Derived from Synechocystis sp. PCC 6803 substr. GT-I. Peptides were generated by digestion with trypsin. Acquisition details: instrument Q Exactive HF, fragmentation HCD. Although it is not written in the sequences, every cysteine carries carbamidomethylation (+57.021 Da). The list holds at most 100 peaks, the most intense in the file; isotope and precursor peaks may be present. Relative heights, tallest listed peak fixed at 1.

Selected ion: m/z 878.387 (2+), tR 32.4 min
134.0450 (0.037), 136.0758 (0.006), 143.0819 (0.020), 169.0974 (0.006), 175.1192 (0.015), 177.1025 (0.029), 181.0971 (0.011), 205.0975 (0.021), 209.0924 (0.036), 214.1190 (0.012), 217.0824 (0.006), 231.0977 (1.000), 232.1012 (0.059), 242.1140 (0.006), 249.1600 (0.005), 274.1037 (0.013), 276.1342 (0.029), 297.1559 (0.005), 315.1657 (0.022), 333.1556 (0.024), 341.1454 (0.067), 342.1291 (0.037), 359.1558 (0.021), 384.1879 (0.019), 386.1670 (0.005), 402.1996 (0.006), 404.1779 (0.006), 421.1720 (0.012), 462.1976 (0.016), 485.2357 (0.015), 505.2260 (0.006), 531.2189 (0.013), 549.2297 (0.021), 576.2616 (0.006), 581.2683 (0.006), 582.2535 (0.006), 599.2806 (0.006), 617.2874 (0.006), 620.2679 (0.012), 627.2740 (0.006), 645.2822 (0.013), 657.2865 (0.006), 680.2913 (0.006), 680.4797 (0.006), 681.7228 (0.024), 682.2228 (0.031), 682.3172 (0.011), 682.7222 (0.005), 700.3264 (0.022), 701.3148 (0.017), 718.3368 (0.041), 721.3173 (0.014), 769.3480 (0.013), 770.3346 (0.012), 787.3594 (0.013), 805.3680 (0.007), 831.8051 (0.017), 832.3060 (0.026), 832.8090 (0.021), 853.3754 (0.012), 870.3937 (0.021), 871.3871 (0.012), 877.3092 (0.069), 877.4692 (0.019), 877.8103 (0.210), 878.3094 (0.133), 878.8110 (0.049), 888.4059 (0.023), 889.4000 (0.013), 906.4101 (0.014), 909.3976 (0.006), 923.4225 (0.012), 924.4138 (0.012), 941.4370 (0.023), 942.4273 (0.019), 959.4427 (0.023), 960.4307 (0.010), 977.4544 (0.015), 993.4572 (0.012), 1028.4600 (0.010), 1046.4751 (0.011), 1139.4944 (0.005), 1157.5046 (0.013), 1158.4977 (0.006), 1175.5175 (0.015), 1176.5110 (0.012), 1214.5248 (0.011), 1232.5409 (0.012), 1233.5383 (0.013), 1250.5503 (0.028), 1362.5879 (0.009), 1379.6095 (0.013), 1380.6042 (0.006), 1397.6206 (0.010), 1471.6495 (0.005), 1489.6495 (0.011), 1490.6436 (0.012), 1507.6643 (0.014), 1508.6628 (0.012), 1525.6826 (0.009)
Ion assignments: 134.0450 = y1 | 231.0977 = y2 | 359.1558 = y3 | 1139.4944 = y11 | 143.0819 = b2 | 214.1190 = b3 | 315.1657 = b4 | 402.1996 = b5 | 617.2874 = b7 | 718.3368 = b8 | 805.3680 = b9 | 906.4101 = b10 | 977.4544 = b11 | 1250.5503 = b14 | 1397.6206 = b15 | 1525.6826 = b16 | 341.1454 = y3-H2O | 342.1291 = y3-NH3 | 297.1559 = b4-H2O | 384.1879 = b5-H2O | 485.2357 = b6-H2O | 599.2806 = b7-H2O | 700.3264 = b8-H2O | 701.3148 = b8-NH3 | 787.3594 = b9-H2O | 888.4059 = b10-H2O | 959.4427 = b11-H2O | 960.4307 = b11-NH3 | 1046.4751 = b12-H2O | 1175.5175 = b13-H2O | 1232.5409 = b14-H2O | 1379.6095 = b15-H2O | 1507.6643 = b16-H2O | 177.1025 = GF-CO internal | 205.0975 = GF internal | 217.0824 = SE internal | 274.1037 = SEG internal | 276.1342 = FQ internal | 333.1556 = GFQ internal | 404.1779 = TSTN internal | 421.1720 = SEGF internal | 462.1976 = EGFQ internal | 232.1012 = y2 M+1 | 1176.5110 = b13-H2O M+1 | 1233.5383 = b14-H2O M+1 | 1380.6042 = b15-H2O M+1 | 1508.6628 = b16-H2O M+1
Proposed sequence: AAATSTNTSTASEGFQPD
Match confidence: secure
Modifications: none
Calculated monoisotopic mass: 1754.7595 Da
Protein: RNA-binding protein (slr0193, Q55765)
Residues: 116-133
Species: Synechocystis sp.
Precursor neutral mass: 1754.759 Da
Termini: one end was not made by the enzyme
Order not fixed by the main ion series: T6-N7, S12-G14